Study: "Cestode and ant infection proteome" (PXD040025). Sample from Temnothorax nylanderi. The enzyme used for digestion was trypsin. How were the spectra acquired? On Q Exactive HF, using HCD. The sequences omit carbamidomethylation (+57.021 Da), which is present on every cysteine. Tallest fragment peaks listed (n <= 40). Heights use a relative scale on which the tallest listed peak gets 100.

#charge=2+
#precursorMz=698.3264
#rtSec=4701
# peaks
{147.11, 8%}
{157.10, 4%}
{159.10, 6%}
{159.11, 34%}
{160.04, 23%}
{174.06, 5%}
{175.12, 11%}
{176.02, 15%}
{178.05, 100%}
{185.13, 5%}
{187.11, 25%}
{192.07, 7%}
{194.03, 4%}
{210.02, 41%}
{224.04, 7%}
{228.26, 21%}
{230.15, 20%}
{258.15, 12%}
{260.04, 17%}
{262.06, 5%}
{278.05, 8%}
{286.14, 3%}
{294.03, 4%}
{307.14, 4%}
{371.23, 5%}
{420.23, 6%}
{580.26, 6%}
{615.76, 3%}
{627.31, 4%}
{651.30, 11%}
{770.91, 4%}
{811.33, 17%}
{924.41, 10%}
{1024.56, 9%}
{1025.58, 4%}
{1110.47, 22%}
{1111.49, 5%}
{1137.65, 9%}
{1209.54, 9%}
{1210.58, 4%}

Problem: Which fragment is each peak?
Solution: 147.11 [y1 +K], 307.14 [y2 +C], 420.23 [y3 +L], 580.26 [y4 +C], 651.30 [y5 +A], 811.33 [y6 +C], 924.41 [y7 +L], 1110.47 [y9 +GE], 1209.54 [y10 +V], 187.11 [b2 +SV], 159.11 [a2], 286.14 [internal VGE]

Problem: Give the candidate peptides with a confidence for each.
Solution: SVVGELCACLCK
Assignment confidence: near certain, 99%

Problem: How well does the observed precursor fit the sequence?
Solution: The deviation from the calculated m/z of 698.3251 is +1.9 ppm.

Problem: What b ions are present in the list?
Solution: b2.